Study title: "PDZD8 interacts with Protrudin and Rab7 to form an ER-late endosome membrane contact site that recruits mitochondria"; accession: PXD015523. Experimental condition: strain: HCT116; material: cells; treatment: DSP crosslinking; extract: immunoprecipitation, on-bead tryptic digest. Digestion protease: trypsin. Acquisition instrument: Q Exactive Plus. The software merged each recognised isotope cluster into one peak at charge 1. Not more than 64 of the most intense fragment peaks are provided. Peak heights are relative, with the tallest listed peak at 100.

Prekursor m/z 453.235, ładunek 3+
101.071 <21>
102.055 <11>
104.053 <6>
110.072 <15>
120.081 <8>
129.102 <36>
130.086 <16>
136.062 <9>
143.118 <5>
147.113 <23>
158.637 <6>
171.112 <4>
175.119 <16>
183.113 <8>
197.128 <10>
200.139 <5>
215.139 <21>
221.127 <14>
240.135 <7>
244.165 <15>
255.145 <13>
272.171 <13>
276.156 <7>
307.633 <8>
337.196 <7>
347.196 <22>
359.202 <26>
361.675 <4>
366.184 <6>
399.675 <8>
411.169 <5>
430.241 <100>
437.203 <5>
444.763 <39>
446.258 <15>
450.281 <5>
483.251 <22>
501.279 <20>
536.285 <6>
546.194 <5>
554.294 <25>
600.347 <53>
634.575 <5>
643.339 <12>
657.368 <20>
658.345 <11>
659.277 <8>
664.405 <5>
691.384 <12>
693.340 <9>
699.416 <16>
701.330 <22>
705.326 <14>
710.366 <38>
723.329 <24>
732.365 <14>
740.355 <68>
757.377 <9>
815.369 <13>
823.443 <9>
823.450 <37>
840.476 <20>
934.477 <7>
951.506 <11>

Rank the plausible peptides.
  TPAAAAAM(ox)NLASPR, confident

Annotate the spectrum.
y4 = 430.24; y3 = 359.20; b7 = 554.29; b6 = 483.25; b8 = 701.33; y6 = 657.37; y1 = 175.12; y2 = 272.17; y2-NH3 = 255.15; b9 = 815.37; internal-PAA = 240.14; b7-H2O = 536.29; imm(M) = 104.05; a2 = 171.11